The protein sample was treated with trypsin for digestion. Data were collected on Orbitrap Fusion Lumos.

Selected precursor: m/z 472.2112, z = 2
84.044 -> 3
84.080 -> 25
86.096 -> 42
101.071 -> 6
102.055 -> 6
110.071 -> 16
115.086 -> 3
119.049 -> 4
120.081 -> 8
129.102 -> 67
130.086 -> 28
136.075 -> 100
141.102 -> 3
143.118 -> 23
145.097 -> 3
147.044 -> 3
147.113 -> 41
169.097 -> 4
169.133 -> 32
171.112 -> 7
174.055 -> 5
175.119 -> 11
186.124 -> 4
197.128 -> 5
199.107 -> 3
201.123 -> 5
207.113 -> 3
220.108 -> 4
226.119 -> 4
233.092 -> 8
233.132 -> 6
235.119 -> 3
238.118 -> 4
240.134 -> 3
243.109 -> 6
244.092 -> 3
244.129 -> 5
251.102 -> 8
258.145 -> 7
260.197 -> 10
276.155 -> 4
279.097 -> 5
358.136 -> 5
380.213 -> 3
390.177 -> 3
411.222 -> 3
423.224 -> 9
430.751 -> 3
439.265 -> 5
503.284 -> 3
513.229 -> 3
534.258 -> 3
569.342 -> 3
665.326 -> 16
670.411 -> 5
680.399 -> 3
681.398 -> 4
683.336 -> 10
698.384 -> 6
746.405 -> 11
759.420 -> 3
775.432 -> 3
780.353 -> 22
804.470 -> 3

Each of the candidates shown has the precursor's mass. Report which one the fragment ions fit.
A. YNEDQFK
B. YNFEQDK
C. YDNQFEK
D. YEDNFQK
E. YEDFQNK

C, YDNQFEK. Ion types: b and y; matched: 2 for A, 2 for B, 6 for C, 2 for D and 2 for E.

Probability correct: 0.99
Ion assignments:
136.075 imm Y
129.102 y1-H2O
147.113 y1
130.086 y1-NH3
84.080 imm K-NH3
780.353 y6
665.326 y5
423.224 y3
251.102 a2
120.081 imm F
258.145 y2-H2O
102.055 imm E
101.071 imm Q
279.097 b2
358.136 internal DNQ
276.155 y2
534.258 y4-NH3
84.044 imm E-H2O
390.177 internal NQF